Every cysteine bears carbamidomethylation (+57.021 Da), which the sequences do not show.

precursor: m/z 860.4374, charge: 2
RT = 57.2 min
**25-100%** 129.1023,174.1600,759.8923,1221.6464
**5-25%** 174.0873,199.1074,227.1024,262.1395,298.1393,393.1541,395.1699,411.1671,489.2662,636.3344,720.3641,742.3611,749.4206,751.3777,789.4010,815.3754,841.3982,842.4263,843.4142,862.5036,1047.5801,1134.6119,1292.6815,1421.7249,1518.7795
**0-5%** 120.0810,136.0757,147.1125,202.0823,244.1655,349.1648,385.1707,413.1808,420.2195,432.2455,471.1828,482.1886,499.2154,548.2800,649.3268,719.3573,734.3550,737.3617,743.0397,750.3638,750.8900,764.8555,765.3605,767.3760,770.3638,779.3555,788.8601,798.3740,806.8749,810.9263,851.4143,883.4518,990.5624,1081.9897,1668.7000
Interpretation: NSPEASSGQIIFGGIDK
Reliability: strong, 90%
Competing matches: none close
Modifications: none; Theoretical neutral mass: 1718.8475 Da; Mass error: +7.4 ppm; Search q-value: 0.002; Termini: one end was not made by the enzyme; Stretches of unproven order: N1-S2, G14-I15
Ion assignments: y1 (147.1125); y2 (262.1395); y4 (432.2455); y5 (489.2662); y6 (636.3344); y7 (749.4206); y8 (862.5036); y9 (990.5624); y10 (1047.5801); y11 (1134.6119); y12 (1221.6464); y13 (1292.6815); y14 (1421.7249); y15 (1518.7795); y15^2 (759.8923); b2 (202.0823); b5 (499.2154); y1-H2O (129.1023); y15-H2O^2 (750.8900); y15-NH3^2 (751.3777); b5-NH3 (482.1886); a2 (174.0873); internal PEA (298.1393); internal SPEA (385.1707); Imm-F (120.0810)

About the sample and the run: Sampled organism(s): Candida albicans. The sample: strain: SC5314; material: biofilm-derived extracellular vesicles; medium: RPMI 1640 with HEPES; time: 48 h biofilm growth. Digested with trypsin. Measured on Q Exactive HF.